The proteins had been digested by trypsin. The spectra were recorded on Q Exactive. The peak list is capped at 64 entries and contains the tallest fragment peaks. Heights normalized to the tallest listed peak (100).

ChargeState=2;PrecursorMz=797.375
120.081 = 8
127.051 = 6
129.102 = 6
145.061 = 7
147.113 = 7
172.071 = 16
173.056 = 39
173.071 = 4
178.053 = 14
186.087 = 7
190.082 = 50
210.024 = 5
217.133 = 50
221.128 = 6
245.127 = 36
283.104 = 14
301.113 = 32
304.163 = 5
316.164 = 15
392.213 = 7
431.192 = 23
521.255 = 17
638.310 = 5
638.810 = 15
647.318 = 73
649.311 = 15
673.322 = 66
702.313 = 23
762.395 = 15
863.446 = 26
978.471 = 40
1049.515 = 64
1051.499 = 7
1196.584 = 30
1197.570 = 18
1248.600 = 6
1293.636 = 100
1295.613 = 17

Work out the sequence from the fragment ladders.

Taking the precursor at m/z 797.375 with its charge of 2+, we get a neutral mass of 1592.735 Da.

Starting from water plus a proton (19.018), the y series reads from the C-terminus:
y1 147.113: +128.095 = K
y? 392.213: +245.100 = a gap consistent with M + N
y? 521.255: +129.042 = E
y? 649.311: +128.056 = Q
y? 762.395: +113.084 = L/I
y? 863.446: +101.051 = T
y? 978.471: +115.025 = D
y? 1049.515: +71.044 = A
y? 1196.584: +147.069 = F
y? 1293.636: +97.052 = P
Beyond the last y ion, up to the whole peptide (MH+): 300.11 = a gap consistent with H + Y, or N + W

b ladder, starting at 1.007 for a proton, read from the N-terminus:
b2 173.056: +172.049 = a gap consistent with D + G
b3 301.113: +128.057 = Q

Sequence with mass gaps: <gap 172.049>QPFADTLQE<gap 245.100>K. I and L are not distinguished.

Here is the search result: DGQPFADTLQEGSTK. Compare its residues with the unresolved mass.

DG accounts for the 172.049 gap (calc. 172.048).
GST accounts for the 245.100 gap (calc. 245.101).
The whole peptide comes to 1592.732 Da, against 1592.735 measured.

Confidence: confident
Explained peaks: 120.081: immonium F, 129.102: y1-H2O, 145.061: a2, 147.113: y1, 173.056: b2, 186.087: internal GQ, 217.133: internal PF-CO, 245.127: internal PF, 283.104: b3-H2O, 301.113: b3, 316.164: internal PFA, 392.213: y4, 431.192: internal PFAD, 521.255: y5, 638.310: y12-H2O^2, 638.810: y12-NH3^2, 647.318: y12^2, 649.311: y6, 762.395: y7, 863.446: y8, 978.471: y9, 1049.515: y10, 1196.584: y11, 1293.636: y12